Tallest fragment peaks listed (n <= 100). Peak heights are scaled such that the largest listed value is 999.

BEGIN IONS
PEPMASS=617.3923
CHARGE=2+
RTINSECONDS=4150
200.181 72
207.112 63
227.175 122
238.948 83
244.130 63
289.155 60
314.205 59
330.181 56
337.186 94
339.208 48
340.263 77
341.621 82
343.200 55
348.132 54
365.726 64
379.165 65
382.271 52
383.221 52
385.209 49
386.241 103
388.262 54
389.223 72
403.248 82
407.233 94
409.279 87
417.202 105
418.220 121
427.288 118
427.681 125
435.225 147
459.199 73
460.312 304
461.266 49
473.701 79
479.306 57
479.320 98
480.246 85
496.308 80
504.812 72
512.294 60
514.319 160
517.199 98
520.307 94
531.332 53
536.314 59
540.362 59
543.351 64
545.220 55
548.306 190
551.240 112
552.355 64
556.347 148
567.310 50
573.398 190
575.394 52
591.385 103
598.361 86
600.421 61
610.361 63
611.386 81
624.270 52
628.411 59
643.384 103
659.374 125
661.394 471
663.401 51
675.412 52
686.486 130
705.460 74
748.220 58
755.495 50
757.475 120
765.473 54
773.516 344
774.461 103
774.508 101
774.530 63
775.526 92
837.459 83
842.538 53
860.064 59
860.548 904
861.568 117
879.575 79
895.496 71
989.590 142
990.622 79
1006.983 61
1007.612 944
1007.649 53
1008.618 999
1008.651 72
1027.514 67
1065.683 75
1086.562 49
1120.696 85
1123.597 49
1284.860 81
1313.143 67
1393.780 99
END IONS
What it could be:
* ILFSSLILISK, 99%
Elemental formula: C60H104N12O15
Monoisotopic mass: 1232.7744 Da
Mass error: -3.5 ppm
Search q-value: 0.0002
Protein: Exportin-2 (CSE1L, P55060)
Protein's organism: Homo sapiens
Precursor neutral mass: 1232.770 Da
Assigned peaks: [(227.175, "b2"), (314.205, "internal SLI"), (435.225, "internal LFSS"), (460.312, "y4"), (548.306, "b5"), (573.398, "y5"), (643.384, "b6-H2O"), (661.394, "b6"), (686.486, "y6"), (755.495, "y7-H2O"), (773.516, "y7"), (842.538, "y8-H2O"), (860.548, "y8"), (989.590, "y9-H2O"), (1007.612, "y9"), (1008.618, "y9 iso1"), (1120.696, "y10")]

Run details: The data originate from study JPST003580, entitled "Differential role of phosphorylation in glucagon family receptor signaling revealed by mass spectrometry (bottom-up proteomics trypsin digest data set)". Taxon: Homo sapiens. Sample details: strain: FreeStyle 293-F; material: cells; treatment: biotinylated GCGR antagonist; dose: 1 µM; time: 10 min. The proteins had been digested by trypsin.